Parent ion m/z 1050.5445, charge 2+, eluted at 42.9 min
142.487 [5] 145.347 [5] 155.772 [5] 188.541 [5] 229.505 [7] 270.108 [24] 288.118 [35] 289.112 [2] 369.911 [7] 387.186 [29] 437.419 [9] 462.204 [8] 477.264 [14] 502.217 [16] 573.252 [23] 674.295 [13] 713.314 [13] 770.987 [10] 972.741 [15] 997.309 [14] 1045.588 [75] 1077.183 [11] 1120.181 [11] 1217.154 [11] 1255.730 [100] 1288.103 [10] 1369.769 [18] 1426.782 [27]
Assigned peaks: y5 477.264 | y11 1045.588 | y13 +PI 1255.730 | y14 +N 1369.769 | y15 +G 1426.782 | b3 +[+42.0106]-SSA 288.118 | b4 +V 387.186 | b5 +D 502.217 | b6 +A 573.252 | b7 +T 674.295 | b3-H2O 270.108 | b8-H2O 713.314
Putative peptide: [+42.0106]-SSAVDATGNPIPTSAVLTASAK
Confidence: strong, 90%
Other candidates: nothing close
Modifications: acetylation on the N-terminus; Chemical formula: C89H150N24O34; Precursor error: -0.1 ppm; Share of listed intensity explained: 74%; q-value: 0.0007; Protein match: NADH dehydrogenase [ubiquinone] 1 alpha subcomplex subunit 8-B (At5g18800, Q8LGE7); Observed mass: 2099.074 Da

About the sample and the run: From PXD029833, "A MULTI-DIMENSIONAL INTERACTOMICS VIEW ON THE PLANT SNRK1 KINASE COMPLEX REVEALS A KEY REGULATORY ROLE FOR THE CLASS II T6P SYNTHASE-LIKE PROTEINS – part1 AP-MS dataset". Taxon: Arabidopsis thaliana. GSrhino tag affinity purification on IgG magnetic beads from total protein extracts (some with DSP cross-linking or digitonin, or TAP), on-bead or in-solution Trypsin/Lys-C digestion, label-free LC-MS/MS on LTQ Orbitrap Velos or Q Exactive. Peptides were produced with trypsin as the protease.